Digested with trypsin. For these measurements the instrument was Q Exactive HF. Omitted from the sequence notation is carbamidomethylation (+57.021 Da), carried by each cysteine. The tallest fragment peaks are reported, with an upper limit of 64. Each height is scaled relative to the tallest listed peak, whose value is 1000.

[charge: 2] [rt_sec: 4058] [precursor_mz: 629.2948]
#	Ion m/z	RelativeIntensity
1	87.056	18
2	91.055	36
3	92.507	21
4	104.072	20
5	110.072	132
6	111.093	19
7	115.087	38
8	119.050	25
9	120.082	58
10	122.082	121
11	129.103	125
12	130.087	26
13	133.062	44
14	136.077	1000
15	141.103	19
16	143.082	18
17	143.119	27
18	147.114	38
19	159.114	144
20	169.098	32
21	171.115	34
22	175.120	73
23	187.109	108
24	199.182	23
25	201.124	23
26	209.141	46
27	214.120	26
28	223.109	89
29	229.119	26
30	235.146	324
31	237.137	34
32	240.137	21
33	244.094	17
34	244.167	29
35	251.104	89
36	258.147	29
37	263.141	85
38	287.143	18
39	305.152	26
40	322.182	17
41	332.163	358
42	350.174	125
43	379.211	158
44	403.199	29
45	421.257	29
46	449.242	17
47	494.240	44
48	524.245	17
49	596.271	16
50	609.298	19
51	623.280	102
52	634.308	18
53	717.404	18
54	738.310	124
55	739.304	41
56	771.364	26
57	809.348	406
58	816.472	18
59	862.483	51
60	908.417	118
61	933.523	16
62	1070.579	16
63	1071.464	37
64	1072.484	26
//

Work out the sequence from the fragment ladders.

The uncharged mass of the precursor at m/z 629.2948 (2+) is 1256.575 Da.

y series, read from the C-terminus, beginning at water plus a proton (19.018):
y1 175.120: +156.102 = R
y3 379.211: +204.091 = possibly F + G (order not shown)
y4 494.240: +115.029 = a mass that would fit D
y5 623.280: +129.040 = E
y6 738.310: +115.030 = D
y7 809.348: +71.038 = A
y8 908.417: +99.069 = V
Last y -> MH+ (whole peptide): 349.17 = residues left unassigned

b series, read from the N-terminus, starting from a proton (1.007):
b2 187.109: +186.102 = possibly S + V (order not shown)
b3 350.174: +163.065 = Y
b4 449.242: +99.068 = V

Result: [gap 186.102]YVADE[gap 115.029][gap 204.091]R, incomplete where a mass is shown.

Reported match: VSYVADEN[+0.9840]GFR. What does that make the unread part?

186.102 = VS (calculated 186.100)
115.029 = N[+0.9840] (calculated 115.027)
204.091 = GF (calculated 204.090)
Whole peptide: calculated 1256.567 Da, measured 1256.575.

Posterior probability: 0.99
Matched peaks:
m/z 120.08: immonium F
m/z 136.08: immonium Y
m/z 143.12: internal VA-CO
m/z 159.11: a2
m/z 169.10: b2-H2O
m/z 171.12: internal VA
m/z 175.12: y1
m/z 187.11: b2
m/z 223.11: internal SY-CO
m/z 235.15: internal YV-CO
m/z 251.10: internal SY
m/z 263.14: internal YV
m/z 332.16: b3-H2O
m/z 350.17: b3
m/z 379.21: y3
m/z 449.24: b4
m/z 494.24: y4
m/z 623.28: y5
m/z 738.31: y6
m/z 809.35: y7
m/z 908.42: y8